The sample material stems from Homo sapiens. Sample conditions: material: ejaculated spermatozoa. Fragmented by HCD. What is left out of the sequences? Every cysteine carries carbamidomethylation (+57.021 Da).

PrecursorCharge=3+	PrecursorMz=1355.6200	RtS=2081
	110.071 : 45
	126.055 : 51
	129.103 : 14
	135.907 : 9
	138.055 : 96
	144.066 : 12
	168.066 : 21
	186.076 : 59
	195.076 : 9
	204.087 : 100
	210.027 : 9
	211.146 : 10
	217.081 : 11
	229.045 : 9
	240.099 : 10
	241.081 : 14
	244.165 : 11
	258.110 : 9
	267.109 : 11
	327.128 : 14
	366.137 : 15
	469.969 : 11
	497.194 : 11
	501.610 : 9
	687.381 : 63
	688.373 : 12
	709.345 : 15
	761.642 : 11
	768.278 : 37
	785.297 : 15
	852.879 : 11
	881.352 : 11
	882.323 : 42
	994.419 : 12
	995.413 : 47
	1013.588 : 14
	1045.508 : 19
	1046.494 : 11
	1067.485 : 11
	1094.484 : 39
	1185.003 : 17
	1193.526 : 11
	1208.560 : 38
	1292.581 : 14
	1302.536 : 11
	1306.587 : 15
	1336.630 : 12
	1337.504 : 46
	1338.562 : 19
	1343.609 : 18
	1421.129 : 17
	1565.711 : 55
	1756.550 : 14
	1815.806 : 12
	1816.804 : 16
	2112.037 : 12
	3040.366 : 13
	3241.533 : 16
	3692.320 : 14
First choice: QESSESHNIVITEHEVAQDDHLTQQYNEDRNPIST selected as M+1 [55%]; or QESSESHNIVITEHEVAQ(+0.98)DDHLTQQYNEDRNPIST [30%]
Measured neutral mass: 4063.838 Da (M+1 peak)
Peak identities (best match): 110.07 -> imm H, 211.15 -> int(PI), 217.08 -> int(ES), 240.10 -> b2-H2O, 241.08 -> b2-NH3, 258.11 -> b2, 267.11 -> int(EH), 327.13 -> b3-H2O, 687.38 -> y6, 768.28 -> b7-NH3, 785.30 -> b7, 881.35 -> b8-H2O, 882.32 -> b8-NH3, 994.42 -> b9-H2O, 995.41 -> b9-NH3, 1045.51 -> y9, 1067.49 -> b19^2, 1094.48 -> b10-NH3, 1185.00 -> b21-NH3^2, 1193.53 -> b21^2, 1208.56 -> y10, 1336.63 -> y11, 1565.71 -> y13, 1815.81 -> b31-NH3^2